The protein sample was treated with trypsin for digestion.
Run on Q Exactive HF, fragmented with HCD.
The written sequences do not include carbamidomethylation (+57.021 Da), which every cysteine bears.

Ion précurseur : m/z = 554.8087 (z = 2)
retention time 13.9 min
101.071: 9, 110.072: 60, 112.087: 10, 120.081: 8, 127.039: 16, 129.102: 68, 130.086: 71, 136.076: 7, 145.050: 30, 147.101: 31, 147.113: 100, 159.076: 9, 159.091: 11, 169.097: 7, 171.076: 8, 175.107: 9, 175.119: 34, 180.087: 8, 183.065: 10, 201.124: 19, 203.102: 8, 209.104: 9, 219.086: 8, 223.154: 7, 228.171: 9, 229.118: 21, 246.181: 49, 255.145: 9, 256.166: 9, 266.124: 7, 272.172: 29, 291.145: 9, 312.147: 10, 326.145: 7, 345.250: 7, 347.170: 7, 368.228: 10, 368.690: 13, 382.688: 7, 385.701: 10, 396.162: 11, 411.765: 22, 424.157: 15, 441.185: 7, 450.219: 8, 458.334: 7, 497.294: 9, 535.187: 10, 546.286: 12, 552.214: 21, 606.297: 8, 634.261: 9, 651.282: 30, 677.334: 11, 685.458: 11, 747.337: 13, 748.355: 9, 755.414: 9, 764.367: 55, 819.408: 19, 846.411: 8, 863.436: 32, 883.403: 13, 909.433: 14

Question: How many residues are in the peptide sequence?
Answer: 10 amino acid residues.

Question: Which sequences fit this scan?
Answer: DGNHQVLVVK (confidence 99%)

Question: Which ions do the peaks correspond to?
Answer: 101.071 is Q immonium, 110.072 is H immonium, 129.102 is y1-H2O, 130.086 is y1-NH3, 147.113 is y1, 228.171 is y2-H2O, 246.181 is y2, 266.124 is int. HQ, 326.145 is b6^2, 345.250 is y3, 382.688 is b7^2, 396.162 is a4, 411.765 is y7^2, 424.157 is b4, 458.334 is y4, 497.294 is y9^2, 535.187 is b5-NH3, 552.214 is b5, 634.261 is b6-NH3, 651.282 is b6, 685.458 is y6, 747.337 is b7-NH3, 764.367 is b7, 846.411 is b8-NH3, 863.436 is b8

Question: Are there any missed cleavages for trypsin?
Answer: The peptide contains none.

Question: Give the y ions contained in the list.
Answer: y1, y2, y3, y4, y6, y7 and y9.

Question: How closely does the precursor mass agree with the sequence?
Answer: The calculated m/z comes out at 554.8091, for an error of -0.7 ppm.

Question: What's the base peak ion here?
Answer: The peak at m/z 147.113 comes from y1, that is, the last residue (K), charge 1+.